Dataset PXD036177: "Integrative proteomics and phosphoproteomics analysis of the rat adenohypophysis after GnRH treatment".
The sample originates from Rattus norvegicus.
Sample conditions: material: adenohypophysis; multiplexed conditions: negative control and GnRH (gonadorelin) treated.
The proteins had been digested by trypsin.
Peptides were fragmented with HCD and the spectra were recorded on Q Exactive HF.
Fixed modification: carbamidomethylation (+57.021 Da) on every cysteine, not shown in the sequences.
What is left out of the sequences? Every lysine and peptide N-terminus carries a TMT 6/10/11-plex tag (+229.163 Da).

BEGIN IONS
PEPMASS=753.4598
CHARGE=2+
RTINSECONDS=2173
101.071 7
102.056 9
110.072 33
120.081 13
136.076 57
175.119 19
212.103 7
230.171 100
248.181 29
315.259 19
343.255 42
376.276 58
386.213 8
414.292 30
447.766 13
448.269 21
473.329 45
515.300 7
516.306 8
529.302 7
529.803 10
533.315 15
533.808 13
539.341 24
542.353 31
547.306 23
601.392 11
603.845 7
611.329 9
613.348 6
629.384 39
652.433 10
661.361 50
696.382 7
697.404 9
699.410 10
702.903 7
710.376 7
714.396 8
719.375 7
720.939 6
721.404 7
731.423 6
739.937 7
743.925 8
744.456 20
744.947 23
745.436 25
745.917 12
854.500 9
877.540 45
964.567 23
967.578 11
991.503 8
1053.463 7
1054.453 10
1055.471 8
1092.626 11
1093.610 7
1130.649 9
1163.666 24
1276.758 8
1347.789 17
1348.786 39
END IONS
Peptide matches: {"LAQSPQLYK": 0.99}
Theoretical neutral mass: 1504.9019 Da
Error: +2.1 ppm
Share of listed intensity explained: 51%
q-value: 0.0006
Source protein: Aspartate--tRNA ligase, cytoplasmic (Dars1, P15178)
Residues: 246-254
Taxon: Rattus norvegicus
Peak labels: {"y1": 376.276, "y2": 539.341, "y3": 652.433, "y5": 877.540, "y6": 964.567, "y7": 1092.626, "y8": 1163.666, "b1": 343.255, "b2": 414.292, "b3": 542.353, "b4": 629.384, "b6": 854.500, "b7": 967.578, "b8": 1130.649, "a1": 315.259, "a4": 601.392, "parent-H2O++": 744.456, "parent-NH3++": 744.947, "Imm-Q": 101.071, "Imm-Y": 136.076, "cleaved tag": 230.171}